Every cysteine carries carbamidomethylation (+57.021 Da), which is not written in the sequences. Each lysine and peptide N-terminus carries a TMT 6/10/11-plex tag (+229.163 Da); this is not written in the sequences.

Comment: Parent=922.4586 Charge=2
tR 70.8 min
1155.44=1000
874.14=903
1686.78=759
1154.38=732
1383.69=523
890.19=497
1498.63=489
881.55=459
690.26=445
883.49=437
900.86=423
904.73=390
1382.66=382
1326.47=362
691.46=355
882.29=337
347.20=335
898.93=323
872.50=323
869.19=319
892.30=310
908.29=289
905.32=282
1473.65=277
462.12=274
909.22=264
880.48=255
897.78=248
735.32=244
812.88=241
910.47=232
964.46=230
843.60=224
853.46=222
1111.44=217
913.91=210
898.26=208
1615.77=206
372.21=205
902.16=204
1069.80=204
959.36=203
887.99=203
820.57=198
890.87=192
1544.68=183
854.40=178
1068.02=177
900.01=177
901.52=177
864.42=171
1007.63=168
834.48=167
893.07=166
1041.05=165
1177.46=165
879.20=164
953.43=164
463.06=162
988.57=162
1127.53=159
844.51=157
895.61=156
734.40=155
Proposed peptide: AAFSQFASDLDDATR
ID confidence: almost certain, 99%
Modified residues: only the fixed ones
Calculated mass: 1842.8951 Da
Explained intensity: 20%
Bond coverage: 7 of 14
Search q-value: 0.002
Taxon: Escherichia coli
Measured neutral mass: 1842.903 Da
Fragment ions:
1155.44=1000 = unknown
874.14=903 = unknown
1686.78=759 = unknown
1154.38=732 = b9
1383.69=523 = unknown
890.19=497 = unknown
1498.63=489 = unknown
881.55=459 = b6
690.26=445 = y6
883.49=437 = unknown
900.86=423 = unknown
904.73=390 = unknown
1382.66=382 = b11
1326.47=362 = unknown
691.46=355 = unknown
882.29=337 = unknown
347.20=335 = y3
898.93=323 = unknown
872.50=323 = unknown
869.19=319 = unknown
892.30=310 = y8
908.29=289 = unknown
905.32=282 = unknown
1473.65=277 = unknown
462.12=274 = y4
909.22=264 = unknown
880.48=255 = unknown
897.78=248 = unknown
735.32=244 = unknown
812.88=241 = unknown
910.47=232 = unknown
964.46=230 = unknown
843.60=224 = unknown
853.46=222 = a6
1111.44=217 = unknown
913.91=210 = unknown
898.26=208 = unknown
1615.77=206 = unknown
372.21=205 = b2
902.16=204 = unknown
1069.80=204 = unknown
959.36=203 = unknown
887.99=203 = unknown
820.57=198 = unknown
890.87=192 = unknown
1544.68=183 = unknown
854.40=178 = unknown
1068.02=177 = unknown
900.01=177 = unknown
901.52=177 = unknown
864.42=171 = b6-17
1007.63=168 = unknown
834.48=167 = unknown
893.07=166 = unknown
1041.05=165 = unknown
1177.46=165 = unknown
879.20=164 = unknown
953.43=164 = unknown
463.06=162 = unknown
988.57=162 = unknown
1127.53=159 = unknown
844.51=157 = unknown
895.61=156 = unknown
734.40=155 = b5

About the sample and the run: This one is from Escherichia coli. The study tests how a high-abundance recombinant protein (BSA) interferes with quantification of E. coli host cell proteins in TMT-multiplexed carrier-proteome experiments. It compares MS2 and MS3 (SPS with real-time search) acquisition methods and introduces an interference detection channel to flag co-isolation and co-fragmentation. Sample details: strain: DH5-alpha; material: cell lysate digest; medium: LB broth. Protease: trypsin. Tandem mass spectra were obtained on Orbitrap Fusion by means of CID fragmentation. Low-resolution MS/MS; allow 0.5 m/z on fragment masses.